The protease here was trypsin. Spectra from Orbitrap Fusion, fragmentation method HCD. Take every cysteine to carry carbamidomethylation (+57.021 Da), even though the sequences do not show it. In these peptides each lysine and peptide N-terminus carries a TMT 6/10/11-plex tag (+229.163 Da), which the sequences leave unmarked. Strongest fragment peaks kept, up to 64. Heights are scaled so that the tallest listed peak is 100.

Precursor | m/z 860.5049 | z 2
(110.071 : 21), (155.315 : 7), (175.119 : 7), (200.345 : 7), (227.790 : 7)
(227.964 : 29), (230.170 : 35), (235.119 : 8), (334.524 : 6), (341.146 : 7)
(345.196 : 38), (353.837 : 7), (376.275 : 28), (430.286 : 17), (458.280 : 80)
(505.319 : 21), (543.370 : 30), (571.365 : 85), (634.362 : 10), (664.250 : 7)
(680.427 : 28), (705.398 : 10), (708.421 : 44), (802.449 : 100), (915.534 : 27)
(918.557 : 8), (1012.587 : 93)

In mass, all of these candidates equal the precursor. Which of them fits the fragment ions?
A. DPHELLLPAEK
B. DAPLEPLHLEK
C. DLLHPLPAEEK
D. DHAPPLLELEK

C, namely DLLHPLPAEEK. Matched b and y ions by option: 4 for A, 3 for B, 12 for C and 3 for D.

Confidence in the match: 0.99
Fragment annotation:
  376.28 y1
  505.32 y2
  634.36 y3
  705.40 y4
  802.45 y5
  915.53 y6
  1012.59 y7
  345.20 b1
  458.28 b2
  571.37 b3
  708.42 b4
  918.56 b6
  430.29 a2
  543.37 a3
  680.43 a4
  235.12 int(HP)
  110.07 immonium H
  230.17 whole tag